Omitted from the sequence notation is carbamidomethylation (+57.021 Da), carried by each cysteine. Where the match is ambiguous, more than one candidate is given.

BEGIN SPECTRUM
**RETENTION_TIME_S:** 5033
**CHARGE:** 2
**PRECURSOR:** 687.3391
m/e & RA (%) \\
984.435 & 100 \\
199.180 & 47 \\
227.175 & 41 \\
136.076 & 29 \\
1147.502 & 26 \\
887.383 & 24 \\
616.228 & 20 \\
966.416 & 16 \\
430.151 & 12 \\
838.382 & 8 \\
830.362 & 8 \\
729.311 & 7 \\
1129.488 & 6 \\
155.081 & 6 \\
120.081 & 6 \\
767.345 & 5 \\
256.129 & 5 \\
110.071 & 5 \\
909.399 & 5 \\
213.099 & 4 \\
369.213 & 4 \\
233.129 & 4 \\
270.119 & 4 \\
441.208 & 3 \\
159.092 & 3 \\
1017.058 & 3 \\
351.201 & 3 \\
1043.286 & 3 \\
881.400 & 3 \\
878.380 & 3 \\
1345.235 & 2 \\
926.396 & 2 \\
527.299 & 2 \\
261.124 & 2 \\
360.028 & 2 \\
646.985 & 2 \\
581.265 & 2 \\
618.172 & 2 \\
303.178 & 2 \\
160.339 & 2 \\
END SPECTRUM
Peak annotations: imm(H) 110.071 | imm(Y) 136.076 | int(PG) 155.081 | imm(W) 159.092 | a2 199.180 | y2 213.099 | b2 227.175 | int(YP-CO) 233.129 | int(PGT) 256.129 | int(YP) 261.124 | y3 270.119 | int(PGTL) 369.213 | y4 430.151 | y5 616.228 | y6 729.311 | y7 830.362 | y8 887.383 | y9-H2O 966.416 | y9 984.435 | y10-H2O 1129.488 | y10 1147.502
Candidates:
1. IIYPGTLWCGHG | secure
PTMs: only the fixed ones; Calculated monoisotopic mass: 1372.6598 Da; Explained intensity: 86%; Backbone bonds with an ion: 9 of 11; Protein: Phospholipase A2 (P00630); Order not fixed by the main ion series: H11-G12

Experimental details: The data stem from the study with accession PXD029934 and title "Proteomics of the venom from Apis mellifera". The biological material was derived from Apis mellifera. Crude venom squeezed from glands and reservoirs into water; reduced, alkylated, trypsin-digested, desalted on C18; nano-LC on Acclaim PepMap C18 (123 min gradient) with Q Exactive HF-X, label-free data-dependent acquisition. Experimental condition: material: crude venom. The proteins underwent trypsin digestion. Note that the instrument was Q Exactive HF-X.